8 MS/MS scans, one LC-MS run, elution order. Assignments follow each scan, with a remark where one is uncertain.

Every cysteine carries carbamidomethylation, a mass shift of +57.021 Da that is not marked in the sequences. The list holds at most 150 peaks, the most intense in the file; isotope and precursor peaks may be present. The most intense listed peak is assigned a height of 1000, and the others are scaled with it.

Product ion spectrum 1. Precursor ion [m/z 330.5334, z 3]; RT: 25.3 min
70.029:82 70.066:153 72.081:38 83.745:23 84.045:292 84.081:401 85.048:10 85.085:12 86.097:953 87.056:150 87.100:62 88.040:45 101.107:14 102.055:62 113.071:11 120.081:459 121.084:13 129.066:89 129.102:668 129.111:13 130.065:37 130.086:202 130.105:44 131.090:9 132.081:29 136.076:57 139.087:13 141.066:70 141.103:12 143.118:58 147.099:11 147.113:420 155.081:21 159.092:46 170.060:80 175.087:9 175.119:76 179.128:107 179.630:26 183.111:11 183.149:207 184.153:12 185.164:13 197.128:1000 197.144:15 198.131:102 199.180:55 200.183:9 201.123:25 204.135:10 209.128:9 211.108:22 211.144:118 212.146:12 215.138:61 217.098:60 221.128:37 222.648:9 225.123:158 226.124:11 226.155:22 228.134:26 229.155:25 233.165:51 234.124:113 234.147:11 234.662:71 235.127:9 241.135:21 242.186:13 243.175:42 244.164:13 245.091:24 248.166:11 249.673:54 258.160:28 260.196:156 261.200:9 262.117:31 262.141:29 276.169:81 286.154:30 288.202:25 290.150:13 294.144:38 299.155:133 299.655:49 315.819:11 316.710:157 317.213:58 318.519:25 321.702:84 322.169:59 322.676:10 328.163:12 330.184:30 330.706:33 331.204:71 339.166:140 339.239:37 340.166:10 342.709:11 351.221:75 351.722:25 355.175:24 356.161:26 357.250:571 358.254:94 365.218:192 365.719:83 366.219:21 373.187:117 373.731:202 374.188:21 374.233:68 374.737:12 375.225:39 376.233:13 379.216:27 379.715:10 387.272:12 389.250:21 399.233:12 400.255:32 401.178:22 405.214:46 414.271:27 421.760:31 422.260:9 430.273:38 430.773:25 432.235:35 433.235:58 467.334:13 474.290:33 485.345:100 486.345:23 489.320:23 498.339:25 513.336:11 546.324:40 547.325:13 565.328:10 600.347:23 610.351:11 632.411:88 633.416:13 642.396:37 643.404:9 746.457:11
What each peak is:
* 147.11 = y1
* 260.20 = y2
* 357.25 = y3
* 179.13 = y3^2
* 485.35 = y4
* 243.18 = y4^2
* 632.41 = y5
* 316.71 = y5^2
* 746.46 = y6
* 373.73 = y6^2
* 430.27 = y7^2
* 129.10 = y1-18
* 130.09 = y1-17
* 242.19 = y2-18
* 339.24 = y3-18
* 467.33 = y4-18
* 234.66 = y4-17^2
* 365.22 = y6-17^2
* 421.76 = y7-17^2
* 225.12 = b2-18
* 339.17 = b3-18
* 102.06 = a1
* 215.14 = a2
* 183.15 = internal PL-28
* 211.14 = internal PL
* 226.16 = internal KP
* 228.13 = internal LN
* 234.12 = internal NF-28
* 262.12 = internal NF
* 276.17 = internal FK
* 70.07 = immonium P
* 84.05 = immonium E-18
* 84.08 = immonium K-17
* 86.10 = immonium L/I
* 87.06 = immonium N
* 101.11 = immonium K
* 120.08 = immonium F
* 85.05 = immonium E-18+i
* 85.09 = immonium K-17+i
* 87.10 = immonium L/I+i
* 121.08 = immonium F+i
* 131.09 = y1-17+i
* 179.63 = y3^2+i
* 184.15 = internal PL-28+i
* 212.15 = internal PL+i
* 226.12 = b2-18+i
* 235.13 = internal NF-28+i
* 261.20 = y2+i
* 317.21 = y5^2+i
* 340.17 = b3-18+i
* 358.25 = y3+i
* 365.72 = y6-17^2+i
* 366.22 = y6-17^2+2i
* 374.23 = y6^2+i
* 374.74 = y6^2+2i
* 422.26 = y7-17^2+i
* 430.77 = y7^2+i
* 486.35 = y4+i
* 633.42 = y5+i
Putative peptide: ELNFKPLK as its M+1 isotope (confident)
Calculated mass: 987.5753 Da
Share of listed intensity explained: 64%
Backbone bonds with an ion: 7 of 7
Species: Psylliodes chrysocephalus

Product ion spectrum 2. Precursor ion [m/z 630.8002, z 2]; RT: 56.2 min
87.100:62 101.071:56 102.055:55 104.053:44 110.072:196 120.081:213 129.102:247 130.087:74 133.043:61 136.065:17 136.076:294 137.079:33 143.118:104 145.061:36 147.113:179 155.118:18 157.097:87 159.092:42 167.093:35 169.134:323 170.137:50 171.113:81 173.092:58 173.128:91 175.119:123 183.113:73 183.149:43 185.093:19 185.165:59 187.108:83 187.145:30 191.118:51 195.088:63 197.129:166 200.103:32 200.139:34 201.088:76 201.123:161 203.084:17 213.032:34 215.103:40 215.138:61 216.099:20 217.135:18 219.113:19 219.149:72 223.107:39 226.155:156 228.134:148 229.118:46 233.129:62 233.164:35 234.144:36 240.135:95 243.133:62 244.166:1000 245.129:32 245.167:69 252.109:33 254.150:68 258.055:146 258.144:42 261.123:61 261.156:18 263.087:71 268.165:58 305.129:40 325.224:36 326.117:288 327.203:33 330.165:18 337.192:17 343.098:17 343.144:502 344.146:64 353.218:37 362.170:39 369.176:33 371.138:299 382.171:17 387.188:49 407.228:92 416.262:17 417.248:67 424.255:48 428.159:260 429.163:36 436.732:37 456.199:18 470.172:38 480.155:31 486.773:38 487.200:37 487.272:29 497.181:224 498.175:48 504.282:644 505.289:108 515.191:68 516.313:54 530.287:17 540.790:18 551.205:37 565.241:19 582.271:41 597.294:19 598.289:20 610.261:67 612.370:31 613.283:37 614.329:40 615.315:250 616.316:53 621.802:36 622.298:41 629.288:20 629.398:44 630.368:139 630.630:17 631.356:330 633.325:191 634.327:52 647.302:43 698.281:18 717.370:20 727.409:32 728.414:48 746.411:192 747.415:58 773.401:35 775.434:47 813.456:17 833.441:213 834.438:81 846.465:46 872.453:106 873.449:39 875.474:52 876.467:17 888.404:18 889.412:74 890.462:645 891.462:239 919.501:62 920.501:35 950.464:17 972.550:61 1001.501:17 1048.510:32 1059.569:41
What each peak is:
* 147.11 = y1
* 244.17 = y2
* 407.23 = y3
* 504.28 = y4
* 633.33 = y5
* 746.41 = y6
* 833.44 = y7
* 890.46 = y8
* 258.06 = b2
* 371.14 = b3
* 428.16 = b4
* 515.19 = b5
* 129.10 = y1-18
* 130.09 = y1-17
* 226.16 = y2-18
* 615.32 = y5-18
* 872.45 = y8-18
* 436.73 = y8-18^2
* 497.18 = b5-18
* 610.26 = b6-18
* 133.04 = a1
* 343.14 = a3
* 487.20 = a5
* 143.12 = internal IG-28
* 145.06 = internal GS
* 171.11 = internal IG
* 173.13 = internal SI-28
* 183.11 = internal SI-18
* 201.12 = internal SI
* 215.14 = internal IE-28
* 233.13 = internal PY-28
* 240.14 = internal IGS-18
* 243.13 = internal IE
* 258.14 = internal IGS
* 261.12 = internal PY
* 330.17 = internal SIE
* 387.19 = internal GSIE
* 102.06 = immonium E
* 136.08 = immonium Y
* 137.08 = immonium Y+i
* 245.17 = y2+i
* 344.15 = a3+i
* 429.16 = b4+i
* 505.29 = y4+i
* 616.32 = y5-18+i
* 634.33 = y5+i
* 747.42 = y6+i
* 834.44 = y7+i
* 873.45 = y8-18+i
* 891.46 = y8+i
Putative peptide: CN[-17.0265]IGSIEPYPK (likely)

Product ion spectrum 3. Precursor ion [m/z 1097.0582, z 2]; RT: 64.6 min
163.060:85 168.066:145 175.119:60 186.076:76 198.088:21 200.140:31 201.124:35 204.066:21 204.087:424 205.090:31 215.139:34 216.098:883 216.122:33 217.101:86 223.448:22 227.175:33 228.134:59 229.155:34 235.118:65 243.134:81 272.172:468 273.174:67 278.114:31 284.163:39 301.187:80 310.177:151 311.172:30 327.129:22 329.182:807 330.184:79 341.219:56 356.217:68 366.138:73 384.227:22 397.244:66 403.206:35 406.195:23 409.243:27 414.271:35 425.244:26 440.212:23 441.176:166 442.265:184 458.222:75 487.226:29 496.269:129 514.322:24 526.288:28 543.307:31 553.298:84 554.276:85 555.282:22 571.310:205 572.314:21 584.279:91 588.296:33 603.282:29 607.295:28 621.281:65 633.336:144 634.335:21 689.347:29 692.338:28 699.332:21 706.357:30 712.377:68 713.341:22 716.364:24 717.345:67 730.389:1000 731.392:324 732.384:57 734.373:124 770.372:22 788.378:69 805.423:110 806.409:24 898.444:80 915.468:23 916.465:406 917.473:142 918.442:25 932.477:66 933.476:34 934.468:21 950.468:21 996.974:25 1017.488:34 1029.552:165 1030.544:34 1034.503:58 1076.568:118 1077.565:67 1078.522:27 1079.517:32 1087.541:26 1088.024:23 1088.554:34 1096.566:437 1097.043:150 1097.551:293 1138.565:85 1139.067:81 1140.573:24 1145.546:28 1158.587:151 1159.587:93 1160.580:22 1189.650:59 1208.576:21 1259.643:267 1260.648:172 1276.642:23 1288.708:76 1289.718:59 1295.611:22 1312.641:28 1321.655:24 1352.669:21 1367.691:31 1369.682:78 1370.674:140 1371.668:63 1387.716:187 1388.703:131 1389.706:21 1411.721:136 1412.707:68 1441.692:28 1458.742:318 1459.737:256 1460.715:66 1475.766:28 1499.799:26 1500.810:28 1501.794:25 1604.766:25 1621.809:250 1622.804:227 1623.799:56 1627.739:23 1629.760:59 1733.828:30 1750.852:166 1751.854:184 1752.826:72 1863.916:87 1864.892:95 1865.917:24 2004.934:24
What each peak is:
* 310.18 = y2
* 409.24 = y3
* 496.27 = y4
* 633.34 = y5
* 730.39 = y6
* 916.47 = y7
* 1029.55 = y8
* 1158.59 = y9
* 1259.64 = y10
* 1387.72 = y11
* 1458.74 = y12
* 1621.81 = y13
* 1750.85 = y14
* 1863.92 = y15
* 932.48 = y15^2
* 216.10 = b2
* 329.18 = b3
* 442.27 = b4
* 571.31 = b5
* 734.37 = b6
* 805.42 = b7
* 1034.50 = b9
* 1276.64 = b11
* 712.38 = y6-18
* 898.44 = y7-18
* 1140.57 = y9-18
* 1369.68 = y11-18
* 1370.67 = y11-17
* 1441.69 = y12-17
* 1604.77 = y13-17
* 1733.83 = y14-17
* 198.09 = b2-18
* 311.17 = b3-18
* 425.24 = b4-17
* 553.30 = b5-18
* 554.28 = b5-17
* 716.36 = b6-18
* 717.35 = b6-17
* 788.38 = b7-17
* 915.47 = b8-18
* 1017.49 = b9-17
* 1145.55 = b10-18
* 1864.89 = b16-18
* 301.19 = a3
* 414.27 = a4
* 1087.54 = parent-18^2
* 1088.02 = parent-17^2
* 200.14 = internal NI-28
* 215.14 = internal LE-28
* 227.18 = internal IL
* 228.13 = internal NI
* 235.12 = internal PH
* 243.13 = internal LE
* 341.22 = internal NIL
* 356.22 = internal ILE
* 406.20 = internal LEY
* 584.28 = internal PHSVY
* 217.10 = b2+i
* 330.18 = b3+i
* 555.28 = b5-17+i
* 572.31 = b5+i
* 634.34 = y5+i
* 731.39 = y6+i
* 917.47 = y7+i
* 1159.59 = y9+i
* 1160.58 = y9+2i
* 1260.65 = y10+i
* 1371.67 = y11-17+i
* 1459.74 = y12+i
* 1622.80 = y13+i
* 1623.80 = y13+2i
* 1751.85 = y14+i
Putative peptide: TNILEYAQTEIWPHSVYK as its M+1 isotope (confident)
Calculated mass: 2191.0950 Da
Share of listed intensity explained: 65%
Backbone bonds with an ion: 15 of 17
Species: Psylliodes chrysocephalus

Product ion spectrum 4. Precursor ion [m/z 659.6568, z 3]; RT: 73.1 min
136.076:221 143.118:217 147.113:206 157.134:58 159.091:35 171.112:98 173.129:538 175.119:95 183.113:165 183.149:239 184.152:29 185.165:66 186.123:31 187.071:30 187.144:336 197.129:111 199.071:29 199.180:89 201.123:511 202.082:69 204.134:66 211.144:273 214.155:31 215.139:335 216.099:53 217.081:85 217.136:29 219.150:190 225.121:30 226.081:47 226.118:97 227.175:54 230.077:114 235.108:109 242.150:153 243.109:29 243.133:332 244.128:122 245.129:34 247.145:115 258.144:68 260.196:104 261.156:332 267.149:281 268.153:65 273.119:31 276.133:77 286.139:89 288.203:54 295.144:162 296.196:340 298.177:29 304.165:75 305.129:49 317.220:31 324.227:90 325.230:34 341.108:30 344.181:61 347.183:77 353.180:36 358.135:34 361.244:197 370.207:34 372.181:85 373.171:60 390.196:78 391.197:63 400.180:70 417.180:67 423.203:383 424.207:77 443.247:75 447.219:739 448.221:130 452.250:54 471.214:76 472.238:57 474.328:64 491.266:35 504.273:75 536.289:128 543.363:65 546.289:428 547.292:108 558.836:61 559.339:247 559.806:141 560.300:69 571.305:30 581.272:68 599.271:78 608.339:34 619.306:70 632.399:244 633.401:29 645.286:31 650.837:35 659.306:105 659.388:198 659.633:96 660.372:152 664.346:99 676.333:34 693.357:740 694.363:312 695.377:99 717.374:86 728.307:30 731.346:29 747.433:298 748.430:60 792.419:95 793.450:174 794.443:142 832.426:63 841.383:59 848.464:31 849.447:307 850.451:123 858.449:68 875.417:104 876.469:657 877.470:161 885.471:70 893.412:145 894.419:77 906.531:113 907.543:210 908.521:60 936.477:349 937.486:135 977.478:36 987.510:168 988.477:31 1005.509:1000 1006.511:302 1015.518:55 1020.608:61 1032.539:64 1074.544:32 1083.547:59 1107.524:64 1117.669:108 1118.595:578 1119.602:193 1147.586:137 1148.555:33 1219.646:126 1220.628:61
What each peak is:
* 147.11 = y1
* 261.16 = y2
* 390.20 = y3
* 447.22 = y4
* 546.29 = y5
* 693.36 = y6
* 347.18 = y6^2
* 792.42 = y7
* 849.45 = y8
* 936.48 = y9
* 1083.55 = y10
* 295.14 = b2
* 423.20 = b3
* 536.29 = b4
* 664.35 = b5
* 893.41 = b7
* 244.13 = y2-17
* 373.17 = y3-17
* 676.33 = y6-17
* 832.43 = y8-17
* 267.15 = a2
* 988.48 = parent^2
* 286.14 = internal VGE
* 304.17 = internal GVF
* 358.14 = internal QND
* 370.21 = internal QLQ
* 391.20 = internal FSGV
* 400.18 = internal VGEN
* 245.13 = y2-17+i
* 268.15 = a2+i
* 424.21 = b3+i
* 448.22 = y4+i
* 547.29 = y5+i
* 694.36 = y6+i
* 850.45 = y8+i
* 894.42 = b7+i
* 937.49 = y9+i
Putative peptide: FFQLQNDFSGVFVGENK as its M+1 isotope (confident)
Calculated mass: 1974.9476 Da
Share of listed intensity explained: 31%
Backbone bonds with an ion: 14 of 16
Species: Psylliodes chrysocephalus

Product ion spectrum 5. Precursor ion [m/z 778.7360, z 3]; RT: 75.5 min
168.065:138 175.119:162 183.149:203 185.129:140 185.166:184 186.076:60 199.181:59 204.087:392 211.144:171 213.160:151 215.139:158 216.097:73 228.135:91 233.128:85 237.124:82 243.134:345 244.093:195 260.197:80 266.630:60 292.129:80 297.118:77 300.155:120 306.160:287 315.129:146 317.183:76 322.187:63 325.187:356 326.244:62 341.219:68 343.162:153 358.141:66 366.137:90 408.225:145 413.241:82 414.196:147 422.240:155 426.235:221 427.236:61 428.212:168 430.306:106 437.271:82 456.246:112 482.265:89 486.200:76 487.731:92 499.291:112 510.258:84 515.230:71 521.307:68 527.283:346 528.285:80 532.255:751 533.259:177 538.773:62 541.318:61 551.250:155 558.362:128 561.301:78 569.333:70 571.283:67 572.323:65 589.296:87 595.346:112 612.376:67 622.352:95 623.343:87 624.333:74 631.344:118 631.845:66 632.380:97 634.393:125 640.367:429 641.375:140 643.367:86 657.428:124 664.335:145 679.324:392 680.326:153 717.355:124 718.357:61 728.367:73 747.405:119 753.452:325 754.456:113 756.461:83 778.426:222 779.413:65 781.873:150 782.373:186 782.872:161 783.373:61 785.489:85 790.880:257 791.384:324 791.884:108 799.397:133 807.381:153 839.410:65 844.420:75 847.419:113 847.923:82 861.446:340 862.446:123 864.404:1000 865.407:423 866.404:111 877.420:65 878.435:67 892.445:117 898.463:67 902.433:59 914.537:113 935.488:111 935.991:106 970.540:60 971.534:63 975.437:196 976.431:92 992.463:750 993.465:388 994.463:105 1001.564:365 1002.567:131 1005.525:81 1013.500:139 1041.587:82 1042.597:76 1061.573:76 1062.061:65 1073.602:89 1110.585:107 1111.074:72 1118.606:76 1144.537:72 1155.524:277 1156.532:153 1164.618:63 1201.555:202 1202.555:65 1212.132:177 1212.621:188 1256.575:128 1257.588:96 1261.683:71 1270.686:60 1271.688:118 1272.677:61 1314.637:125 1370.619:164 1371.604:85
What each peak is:
* 175.12 = y1
* 306.16 = y2
* 532.26 = y4
* 266.63 = y4^2
* 679.32 = y5
* 807.38 = y6
* 864.40 = y7
* 992.46 = y8
* 1155.52 = y9
* 1256.58 = y10
* 1370.62 = y11
* 790.88 = y13^2
* 847.42 = y14^2
* 185.13 = b2
* 300.16 = b3
* 428.21 = b4
* 527.28 = b5
* 640.37 = b6
* 753.45 = b7
* 515.23 = y4-17
* 975.44 = y8-17
* 487.73 = y8-18^2
* 781.87 = y13-18^2
* 782.37 = y13-17^2
* 510.26 = b5-17
* 622.35 = b6-18
* 623.34 = b6-17
* 499.29 = a5
* 612.38 = a6
* 183.15 = internal LP-28
* 185.17 = internal VL-28
* 211.14 = internal LP
* 213.16 = internal VL
* 216.10 = internal NT
* 228.14 = internal QV
* 244.09 = internal DQ
* 292.13 = internal YQ
* 315.13 = internal ADQ
* 325.19 = internal PLN
* 326.24 = internal VLL
* 341.22 = internal QVL
* 343.16 = internal DQV
* 358.14 = internal PEM
* 414.20 = internal ADQV
* 426.24 = internal PLNT
* 456.25 = internal DQVL
* 589.30 = internal PLNTY
* 717.36 = internal PLNTYQ
* 427.24 = internal PLNT+i
* 528.29 = b5+i
* 533.26 = y4+i
* 641.38 = b6+i
* 680.33 = y5+i
* 718.36 = internal PLNTYQ+i
* 754.46 = b7+i
* 782.87 = y13-17^2+i
* 783.37 = y13-17^2+2i
* 791.38 = y13^2+i
* 791.88 = y13^2+2i
* 847.92 = y14^2+i
* 865.41 = y7+i
* 866.40 = y7+2i
* 993.47 = y8+i
* 994.46 = y8+2i
* 1156.53 = y9+i
* 1257.59 = y10+i
Putative peptide: LADQVLLPLNTYQGQFPEMR as its M+1 isotope (confident)
Calculated mass: 2332.1886 Da
Share of listed intensity explained: 58%
Backbone bonds with an ion: 16 of 19
Species: Psylliodes chrysocephalus

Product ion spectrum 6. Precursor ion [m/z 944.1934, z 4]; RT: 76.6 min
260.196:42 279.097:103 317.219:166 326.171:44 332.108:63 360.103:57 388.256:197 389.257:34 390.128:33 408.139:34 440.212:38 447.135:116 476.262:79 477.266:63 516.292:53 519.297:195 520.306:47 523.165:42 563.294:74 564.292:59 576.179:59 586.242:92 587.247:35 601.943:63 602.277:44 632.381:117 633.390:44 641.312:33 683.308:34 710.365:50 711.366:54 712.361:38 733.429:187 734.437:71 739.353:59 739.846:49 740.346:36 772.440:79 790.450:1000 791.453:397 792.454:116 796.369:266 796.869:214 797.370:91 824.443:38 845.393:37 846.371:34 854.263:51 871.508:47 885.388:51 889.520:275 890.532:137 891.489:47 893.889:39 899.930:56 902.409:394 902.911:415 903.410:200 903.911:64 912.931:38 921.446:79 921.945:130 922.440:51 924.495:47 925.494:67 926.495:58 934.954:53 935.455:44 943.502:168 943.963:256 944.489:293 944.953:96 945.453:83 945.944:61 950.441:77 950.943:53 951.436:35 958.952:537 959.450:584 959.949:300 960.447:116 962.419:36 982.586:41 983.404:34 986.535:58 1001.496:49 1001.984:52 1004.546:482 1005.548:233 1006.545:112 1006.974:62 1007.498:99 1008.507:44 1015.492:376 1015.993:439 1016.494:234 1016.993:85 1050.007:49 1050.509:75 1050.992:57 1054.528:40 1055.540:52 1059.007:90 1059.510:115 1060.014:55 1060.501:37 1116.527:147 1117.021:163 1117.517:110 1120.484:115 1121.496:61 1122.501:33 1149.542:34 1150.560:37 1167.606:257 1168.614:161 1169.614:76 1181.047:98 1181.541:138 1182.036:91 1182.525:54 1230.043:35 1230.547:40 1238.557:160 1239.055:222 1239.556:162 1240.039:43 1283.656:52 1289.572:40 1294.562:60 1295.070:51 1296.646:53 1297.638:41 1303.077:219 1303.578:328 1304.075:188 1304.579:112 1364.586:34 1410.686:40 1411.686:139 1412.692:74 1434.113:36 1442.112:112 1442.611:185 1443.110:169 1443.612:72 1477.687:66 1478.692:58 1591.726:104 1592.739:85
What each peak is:
* 260.20 = y2
* 317.22 = y3
* 388.26 = y4
* 519.30 = y5
* 632.38 = y6
* 733.43 = y7
* 790.45 = y8
* 889.52 = y9
* 1004.55 = y10
* 1167.61 = y11
* 1296.65 = y12
* 1411.69 = y13
* 586.24 = b5
* 683.31 = b6
* 846.37 = b7
* 1120.48 = b9
* 1364.59 = b11
* 1477.69 = b12
* 739.35 = b12^2
* 1591.73 = b13
* 796.37 = b13^2
* 902.41 = b15^2
* 601.94 = b15^3
* 958.95 = b16^2
* 1015.49 = b17^2
* 1059.01 = b18^2
* 1116.53 = b19^2
* 1181.05 = b20^2
* 1238.56 = b21^2
* 1303.08 = b22^2
* 1442.11 = b24^2
* 772.44 = y8-18
* 871.51 = y9-18
* 986.54 = y10-18
* 893.89 = b15-17^2
* 950.44 = b16-17^2
* 1006.97 = b17-17^2
* 1050.01 = b18-18^2
* 1050.51 = b18-17^2
* 1294.56 = b22-17^2
* 279.10 = internal YD
* 326.17 = internal PDL
* 332.11 = internal SDE
* 360.10 = internal DED
* 390.13 = internal DEY-18
* 408.14 = internal DEY
* 440.21 = internal INPD
* 447.14 = internal SDED
* 523.17 = internal DEYD
* 641.31 = internal PDLLSD
* 389.26 = y4+i
* 587.25 = b5+i
* 602.28 = b15^3+i
* 633.39 = y6+i
* 734.44 = y7+i
* 791.45 = y8+i
* 792.45 = y8+2i
* 796.87 = b13^2+i
* 797.37 = b13^2+2i
* 890.53 = y9+i
* 902.91 = b15^2+i
* 903.41 = b15^2+2i
* 903.91 = b15^2+3i
* 950.94 = b16-17^2+i
* 959.45 = b16^2+i
* 959.95 = b16^2+2i
* 960.45 = b16^2+3i
* 1005.55 = y10+i
* 1006.55 = y10+2i
* 1015.99 = b17^2+i
* 1016.49 = b17^2+2i
* 1016.99 = b17^2+3i
* 1059.51 = b18^2+i
* 1060.01 = b18^2+2i
* 1117.02 = b19^2+i
* 1117.52 = b19^2+2i
* 1121.50 = b9+i
* 1122.50 = b9+2i
* 1168.61 = y11+i
* 1169.61 = y11+2i
* 1181.54 = b20^2+i
* 1182.04 = b20^2+2i
* 1239.06 = b21^2+i
* 1239.56 = b21^2+2i
* 1295.07 = b22-17^2+i
* 1303.58 = b22^2+i
* 1304.08 = b22^2+2i
* 1304.58 = b22^2+3i
* 1412.69 = y13+i
* 1442.61 = b24^2+i
* 1443.11 = b24^2+2i
* 1443.61 = b24^2+3i
* 1478.69 = b12+i
* 1592.74 = b13+i
Putative peptide: LNDQDPYHHPFINPDLLSDEDEYDVGTLMAGIK as its M+2 isotope (confident)
Calculated mass: 3770.7410 Da
Share of listed intensity explained: 80%
Backbone bonds with an ion: 24 of 32
Species: Psylliodes chrysocephalus

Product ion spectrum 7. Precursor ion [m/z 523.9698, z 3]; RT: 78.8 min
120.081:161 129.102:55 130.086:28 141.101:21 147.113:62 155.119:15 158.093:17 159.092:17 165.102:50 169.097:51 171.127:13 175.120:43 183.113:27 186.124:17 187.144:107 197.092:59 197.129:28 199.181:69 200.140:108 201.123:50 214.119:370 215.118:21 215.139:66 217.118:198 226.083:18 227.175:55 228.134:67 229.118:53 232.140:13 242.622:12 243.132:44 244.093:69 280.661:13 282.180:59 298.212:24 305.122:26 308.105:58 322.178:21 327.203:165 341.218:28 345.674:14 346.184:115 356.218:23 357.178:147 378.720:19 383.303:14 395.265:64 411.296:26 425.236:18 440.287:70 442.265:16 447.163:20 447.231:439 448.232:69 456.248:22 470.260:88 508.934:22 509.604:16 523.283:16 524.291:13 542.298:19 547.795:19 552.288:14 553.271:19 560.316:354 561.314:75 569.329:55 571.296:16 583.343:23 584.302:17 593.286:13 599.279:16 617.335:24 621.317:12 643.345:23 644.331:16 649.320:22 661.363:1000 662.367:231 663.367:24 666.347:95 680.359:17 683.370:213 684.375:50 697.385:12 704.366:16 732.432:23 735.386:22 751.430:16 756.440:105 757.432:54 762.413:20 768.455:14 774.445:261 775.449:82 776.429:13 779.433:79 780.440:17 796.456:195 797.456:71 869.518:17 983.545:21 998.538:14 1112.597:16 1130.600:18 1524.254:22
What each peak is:
* 147.11 = y1
* 560.32 = y4
* 280.66 = y4^2
* 661.36 = y5
* 243.13 = b2
* 357.18 = b3
* 584.30 = b6
* 683.37 = b7
* 583.34 = b11^2
* 129.10 = y1-18
* 130.09 = y1-17
* 542.30 = y4-18
* 643.35 = y5-18
* 644.33 = y5-17
* 322.18 = y5-18^2
* 666.35 = b7-17
* 762.41 = b8-18
* 215.14 = a2
* 228.13 = internal GGL
* 327.20 = internal PKT
* 561.31 = y4+i
* 662.37 = y5+i
* 663.37 = y5+2i
* 684.38 = b7+i
Putative peptide: ELNGGLVPKTRQEK as its M+1 isotope (probable)
Calculated mass: 1567.8682 Da
Share of listed intensity explained: 40%
Backbone bonds with an ion: 8 of 13
Species: Psylliodes chrysocephalus

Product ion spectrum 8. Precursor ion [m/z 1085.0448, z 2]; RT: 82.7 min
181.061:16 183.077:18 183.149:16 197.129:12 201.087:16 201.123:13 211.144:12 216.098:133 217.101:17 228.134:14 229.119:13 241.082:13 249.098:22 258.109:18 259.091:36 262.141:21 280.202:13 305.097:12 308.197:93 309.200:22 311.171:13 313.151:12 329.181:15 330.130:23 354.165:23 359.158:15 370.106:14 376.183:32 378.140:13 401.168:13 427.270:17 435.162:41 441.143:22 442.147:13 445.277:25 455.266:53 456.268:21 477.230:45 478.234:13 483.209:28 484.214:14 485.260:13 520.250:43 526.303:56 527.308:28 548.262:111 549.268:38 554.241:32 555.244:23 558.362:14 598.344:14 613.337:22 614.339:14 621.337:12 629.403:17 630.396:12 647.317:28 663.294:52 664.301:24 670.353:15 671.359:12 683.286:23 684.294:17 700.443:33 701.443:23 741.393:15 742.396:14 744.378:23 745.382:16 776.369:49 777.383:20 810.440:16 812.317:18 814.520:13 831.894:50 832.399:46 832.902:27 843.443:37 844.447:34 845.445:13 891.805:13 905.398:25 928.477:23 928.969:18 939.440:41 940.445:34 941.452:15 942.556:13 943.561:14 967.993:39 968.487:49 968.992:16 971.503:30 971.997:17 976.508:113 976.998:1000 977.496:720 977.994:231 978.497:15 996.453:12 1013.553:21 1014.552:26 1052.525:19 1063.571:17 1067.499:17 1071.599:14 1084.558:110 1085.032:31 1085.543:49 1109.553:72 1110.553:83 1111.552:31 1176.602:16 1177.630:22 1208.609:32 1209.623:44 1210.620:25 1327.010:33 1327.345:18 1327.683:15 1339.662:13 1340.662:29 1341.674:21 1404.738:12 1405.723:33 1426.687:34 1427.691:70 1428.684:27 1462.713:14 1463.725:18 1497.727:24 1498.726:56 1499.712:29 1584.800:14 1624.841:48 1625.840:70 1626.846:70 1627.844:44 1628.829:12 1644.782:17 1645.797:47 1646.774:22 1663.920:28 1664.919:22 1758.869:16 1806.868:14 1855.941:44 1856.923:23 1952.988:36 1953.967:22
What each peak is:
* 262.14 = y2
* 376.18 = y3
* 477.23 = y4
* 548.26 = y5
* 663.29 = y6
* 776.37 = y7
* 939.44 = y8
* 1052.53 = y9
* 1109.55 = y10
* 1208.61 = y11
* 1339.66 = y12
* 1426.69 = y13
* 1497.73 = y14
* 1644.78 = y15
* 976.51 = y18^2
* 216.10 = b2
* 313.15 = b3
* 670.35 = b6
* 741.39 = b7
* 359.16 = y3-17
* 967.99 = y18-17^2
* 308.20 = internal PPL
* 455.27 = internal PPLF
* 526.30 = internal PPLFA
* 613.34 = internal PPLFAS
* 647.32 = internal PLFASM
* 217.10 = b2+i
* 309.20 = internal PPL+i
* 456.27 = internal PPLF+i
* 478.23 = y4+i
* 527.31 = internal PPLFA+i
* 549.27 = y5+i
* 614.34 = internal PPLFAS+i
* 664.30 = y6+i
* 671.36 = b6+i
* 742.40 = b7+i
* 940.45 = y8+i
* 941.45 = y8+2i
* 968.49 = y18-17^2+i
* 968.99 = y18-17^2+2i
* 1110.55 = y10+i
* 1111.55 = y10+2i
* 1209.62 = y11+i
* 1210.62 = y11+2i
* 1340.66 = y12+i
* 1341.67 = y12+2i
* 1427.69 = y13+i
* 1428.68 = y13+2i
* 1498.73 = y14+i
* 1645.80 = y15+i
Putative peptide: SQPPLFASMVGLYIDATNDK as its M+2 isotope (confident)
Calculated mass: 2166.0667 Da
Share of listed intensity explained: 31%
Backbone bonds with an ion: 16 of 19
Species: Psylliodes chrysocephalus

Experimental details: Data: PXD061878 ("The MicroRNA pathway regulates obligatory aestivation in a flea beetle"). Taxonomy: Psylliodes chrysocephalus. Digestion protease: trypsin. The mass spectrometer used was Q Exactive, with HCD as the fragmentation method.